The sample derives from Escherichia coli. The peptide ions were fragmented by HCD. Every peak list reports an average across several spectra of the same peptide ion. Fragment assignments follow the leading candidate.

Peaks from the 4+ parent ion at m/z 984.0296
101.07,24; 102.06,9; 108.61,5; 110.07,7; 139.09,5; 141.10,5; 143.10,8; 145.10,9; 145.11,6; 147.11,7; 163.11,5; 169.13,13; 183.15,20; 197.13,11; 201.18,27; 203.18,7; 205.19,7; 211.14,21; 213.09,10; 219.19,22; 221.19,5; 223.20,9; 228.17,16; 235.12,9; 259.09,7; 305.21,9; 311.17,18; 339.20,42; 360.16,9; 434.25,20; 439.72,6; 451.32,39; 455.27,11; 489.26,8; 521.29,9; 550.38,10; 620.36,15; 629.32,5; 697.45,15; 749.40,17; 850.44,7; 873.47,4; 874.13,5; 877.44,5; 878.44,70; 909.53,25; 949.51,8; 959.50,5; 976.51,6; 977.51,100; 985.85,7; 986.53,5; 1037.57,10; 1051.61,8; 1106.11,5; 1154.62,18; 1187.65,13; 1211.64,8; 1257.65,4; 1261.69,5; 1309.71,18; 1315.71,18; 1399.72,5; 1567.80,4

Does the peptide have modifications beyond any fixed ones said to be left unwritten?
Yes. Modification entry: an iTRAQ 8-plex tag on the N-terminus and an iTRAQ 8-plex tag on K31.

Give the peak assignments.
{"y1 +K(itraq8)": 451.32, "y2 +V": 550.38, "y3 +F": 697.45, "y5 +PD": 909.53, "y5++": 455.27, "y7 +AA": 1051.61, "y17++": 1037.57, "y18++ +H": 1106.11, "y19++ +P": 1154.62, "y20++ +N": 1211.64, "y22++ +PV": 1309.71, "y22+++": 873.47, "b1 +(itraq8)-E": 434.25, "b2 +S": 521.29, "b3 +V": 620.36, "b4 +E": 749.40, "b5 +E": 878.44, "b6 +V": 977.51, "b8 +PL": 1187.65, "b9 +Q": 1315.71, "b6-H2O": 959.50, "a5": 850.44, "a6": 949.51, "int(VP-CO)": 169.13, "int(PL-CO)": 183.15, "int(VP)": 197.13, "int(PL)": 211.14, "int(PD)": 213.09, "int(PH)": 235.12, "int(EE)": 259.09, "int(PVN)": 311.17, "int(PLQ)": 339.20, "int(PDF)": 360.16, "imm. Q": 101.07, "imm. E": 102.06, "imm. H": 110.07, "whole tag": 305.21}

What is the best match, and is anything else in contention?
1. (itraq8)-ESVEEVPLQPVNPHSANRPPVVSDAAPDFVK(itraq8) (0.99)

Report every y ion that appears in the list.
y1, y2, y3, y5, y7, y17, y18, y19, y20 and y22.

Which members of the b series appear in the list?
b1, b2, b3, b4, b5, b6, b8 and b9.

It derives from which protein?
Probable pyruvate-flavodoxin oxidoreductase (ydbK, P52647), residues 610 to 640.

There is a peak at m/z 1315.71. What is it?
That peak, m/z 1315.71, is b9: the first 9 residues (ESVEEVPLQ), charge 1+.